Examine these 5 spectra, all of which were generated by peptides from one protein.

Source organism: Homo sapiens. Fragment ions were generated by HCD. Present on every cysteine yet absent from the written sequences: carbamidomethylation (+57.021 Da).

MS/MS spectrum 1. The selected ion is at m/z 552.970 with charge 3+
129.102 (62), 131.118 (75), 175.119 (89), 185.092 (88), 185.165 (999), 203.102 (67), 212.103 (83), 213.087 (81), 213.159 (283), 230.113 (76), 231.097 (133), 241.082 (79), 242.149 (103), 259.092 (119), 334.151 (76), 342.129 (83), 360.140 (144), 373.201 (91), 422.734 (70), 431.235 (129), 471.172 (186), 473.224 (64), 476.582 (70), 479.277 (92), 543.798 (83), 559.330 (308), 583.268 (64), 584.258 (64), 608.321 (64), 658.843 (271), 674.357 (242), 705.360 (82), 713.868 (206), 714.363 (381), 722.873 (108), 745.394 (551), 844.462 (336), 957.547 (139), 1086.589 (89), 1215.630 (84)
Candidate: VLQTEELVAN(+0.98)KQQR 99%
Peaks accounted for: 175.119 -> y1, 185.165 -> a2, 203.102 -> internal TE-28, 212.103 -> internal QT-18, 213.087 -> internal TE-18, 213.159 -> b2, 230.113 -> internal QT, 231.097 -> internal TE, 241.082 -> internal EE-18, 242.149 -> internal LQ, 259.092 -> internal EE, 342.129 -> internal TEE-18, 360.140 -> internal TEE, 373.201 -> y6(2+), 422.734 -> y7(2+), 431.235 -> y3, 473.224 -> internal TEEL, 479.277 -> y8(2+), 543.798 -> y9(2+), 559.330 -> y4, 608.321 -> y10(2+), 658.843 -> y11(2+), 674.357 -> y5, 713.868 -> y12-18(2+), 714.363 -> y12-17(2+), 722.873 -> y12(2+), 745.394 -> y6, 844.462 -> y7, 957.547 -> y8, 1086.589 -> y9, 1215.630 -> y10

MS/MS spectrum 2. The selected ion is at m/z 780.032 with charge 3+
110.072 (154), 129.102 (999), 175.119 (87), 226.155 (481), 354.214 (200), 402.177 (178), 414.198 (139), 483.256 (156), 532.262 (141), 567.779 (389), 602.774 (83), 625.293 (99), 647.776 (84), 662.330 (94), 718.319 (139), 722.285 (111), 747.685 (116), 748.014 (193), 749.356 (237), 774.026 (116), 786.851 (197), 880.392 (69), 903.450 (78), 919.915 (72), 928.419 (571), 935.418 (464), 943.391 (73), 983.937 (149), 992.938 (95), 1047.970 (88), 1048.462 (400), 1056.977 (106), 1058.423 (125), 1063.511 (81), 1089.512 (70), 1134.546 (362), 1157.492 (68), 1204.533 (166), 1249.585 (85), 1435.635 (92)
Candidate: PKQEPWHGEN(+0.98)AKGESGQSTNR 99%
Peaks accounted for: 110.072 -> Imm-H, 175.119 -> y1, 226.155 -> b2, 354.214 -> b3, 483.256 -> b4, 532.262 -> y10(2+), 567.779 -> y11(2+), 602.774 -> b10(2+), 625.293 -> y12(2+), 662.330 -> y6, 718.319 -> y14(2+), 722.285 -> internal PWHGEN(+0.98), 747.685 -> y20(3+), 748.014 -> y20(3+)+i, 749.356 -> y7, 774.026 -> prec-18(3+), 786.851 -> y15(2+), 903.450 -> b7, 919.915 -> y17-17(2+), 928.419 -> y17(2+), 935.418 -> y9, 983.937 -> y18-18(2+), 992.938 -> y18(2+), 1047.970 -> y19-18(2+), 1048.462 -> y19-17(2+), 1056.977 -> y19(2+), 1063.511 -> y10, 1089.512 -> b9, 1134.546 -> y11, 1204.533 -> b10, 1249.585 -> y12, 1435.635 -> y14

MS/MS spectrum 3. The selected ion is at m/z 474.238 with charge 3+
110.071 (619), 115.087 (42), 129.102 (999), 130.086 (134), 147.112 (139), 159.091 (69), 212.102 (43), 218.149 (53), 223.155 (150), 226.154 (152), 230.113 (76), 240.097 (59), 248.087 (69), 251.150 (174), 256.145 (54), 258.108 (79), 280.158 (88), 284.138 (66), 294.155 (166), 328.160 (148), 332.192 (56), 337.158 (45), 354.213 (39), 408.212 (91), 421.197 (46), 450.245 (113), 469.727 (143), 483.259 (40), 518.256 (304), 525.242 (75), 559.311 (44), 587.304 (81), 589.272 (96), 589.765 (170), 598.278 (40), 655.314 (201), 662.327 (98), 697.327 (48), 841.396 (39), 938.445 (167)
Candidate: PKQEPWHGENAK 99%
Peaks accounted for: 110.071 -> Imm-H, 129.102 -> y1-18, 130.086 -> y1-17, 147.112 -> y1, 159.091 -> Imm-W, 218.149 -> y2, 226.154 -> b2, 230.113 -> internal QE-28, 240.097 -> internal QE-18, 256.145 -> internal PW-28, 258.108 -> internal QE, 284.138 -> internal PW, 328.160 -> y6(2+), 332.192 -> y3, 354.213 -> b3, 421.197 -> y7(2+), 469.727 -> y8(2+), 483.259 -> b4, 518.256 -> y5, 525.242 -> y9-18(2+), 589.272 -> y10-18(2+), 589.765 -> y10-17(2+), 598.278 -> y10(2+), 655.314 -> y6, 662.327 -> y11(2+), 841.396 -> y7, 938.445 -> y8

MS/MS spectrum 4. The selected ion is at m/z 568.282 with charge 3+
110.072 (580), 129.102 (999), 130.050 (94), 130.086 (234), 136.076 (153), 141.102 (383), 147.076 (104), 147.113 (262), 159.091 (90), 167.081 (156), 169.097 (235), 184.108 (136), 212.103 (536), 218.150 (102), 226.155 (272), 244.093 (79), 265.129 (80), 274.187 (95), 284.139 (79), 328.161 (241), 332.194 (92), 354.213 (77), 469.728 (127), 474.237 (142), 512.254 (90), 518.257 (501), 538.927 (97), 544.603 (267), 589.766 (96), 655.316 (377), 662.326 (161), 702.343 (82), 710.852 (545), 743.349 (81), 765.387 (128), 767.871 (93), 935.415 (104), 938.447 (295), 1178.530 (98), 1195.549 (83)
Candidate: APNPKQEPWHGENAK 99%
Peaks accounted for: 110.072 -> Imm-H, 129.102 -> y1-18, 130.086 -> y1-17, 141.102 -> a2, 147.113 -> y1, 159.091 -> Imm-W, 169.097 -> b2, 184.108 -> internal PN-28, 212.103 -> internal PN, 218.150 -> y2, 226.155 -> internal PK, 244.093 -> internal EN, 265.129 -> b3-18, 284.139 -> internal PW, 328.161 -> y6(2+), 332.194 -> y3, 354.213 -> internal PKQ, 469.728 -> y8(2+), 474.237 -> y12(3+), 512.254 -> y13(3+), 518.257 -> y5, 544.603 -> y14(3+), 589.766 -> y10-17(2+), 655.316 -> y6, 662.326 -> y11(2+), 702.343 -> y12-17(2+), 710.852 -> y12(2+), 743.349 -> b13(2+), 765.387 -> b7, 767.871 -> y13(2+), 938.447 -> y8, 1178.530 -> y10-17, 1195.549 -> y10

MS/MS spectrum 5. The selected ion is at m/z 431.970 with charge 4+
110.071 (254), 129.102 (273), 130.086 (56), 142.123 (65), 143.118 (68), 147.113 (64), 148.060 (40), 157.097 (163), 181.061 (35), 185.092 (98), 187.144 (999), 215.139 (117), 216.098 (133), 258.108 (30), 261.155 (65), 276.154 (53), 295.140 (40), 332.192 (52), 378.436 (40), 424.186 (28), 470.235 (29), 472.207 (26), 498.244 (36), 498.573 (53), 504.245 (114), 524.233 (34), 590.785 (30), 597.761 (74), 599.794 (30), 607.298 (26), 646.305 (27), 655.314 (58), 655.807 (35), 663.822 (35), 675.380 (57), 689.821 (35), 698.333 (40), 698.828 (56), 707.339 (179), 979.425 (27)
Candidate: TIPSQEQEHSQKANK 99%
Peaks accounted for: 110.071 -> Imm-H, 129.102 -> y1-18, 130.086 -> y1-17, 147.113 -> y1, 157.097 -> internal PS-28, 185.092 -> internal PS, 187.144 -> a2, 215.139 -> b2, 216.098 -> internal SQ, 258.108 -> internal QE, 261.155 -> y2, 332.192 -> y3, 378.436 -> y13(4+), 504.245 -> y13(3+), 590.785 -> y10-18(2+), 599.794 -> y10(2+), 655.314 -> y11-17(2+), 663.822 -> y11(2+), 675.380 -> y6, 698.333 -> y12-18(2+), 698.828 -> y12-17(2+), 707.339 -> y12(2+)

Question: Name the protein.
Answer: Semenogelin-1 (SEMG1, P04279).

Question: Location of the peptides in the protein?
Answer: VLQTEELVANKQQR (195-208), TIPSQEQEHSQKANK (331-345), APNPKQEPWHGENAK (390-404), PKQEPWHGENAK (393-404), PKQEPWHGENAKGESGQSTNR (393-413).

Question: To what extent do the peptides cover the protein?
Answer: 11%, that is 53 of 462 residues.